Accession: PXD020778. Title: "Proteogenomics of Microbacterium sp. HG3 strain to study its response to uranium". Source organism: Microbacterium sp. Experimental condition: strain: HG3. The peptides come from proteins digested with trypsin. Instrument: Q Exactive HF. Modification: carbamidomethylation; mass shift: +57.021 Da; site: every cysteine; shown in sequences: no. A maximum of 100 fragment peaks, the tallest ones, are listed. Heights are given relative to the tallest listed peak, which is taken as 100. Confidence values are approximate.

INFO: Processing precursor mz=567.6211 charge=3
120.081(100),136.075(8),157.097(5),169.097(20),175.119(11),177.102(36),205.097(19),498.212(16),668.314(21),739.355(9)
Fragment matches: 120.08 = imm. F, 177.10 = a2, 668.31 = y5, 169.10 = internal PA, 205.10 = b2, 498.21 = y3, 175.12 = y1, 739.36 = y6, 136.08 = imm. Y
Candidates, best first:
  GFLSPALFEAGLYCR 90%
Bond coverage: 5 of 14
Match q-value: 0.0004
Measured neutral mass: 1699.841 Da
Order not shown by the fragments: G1-F2, L3-E9, G11-L12, Y13-C14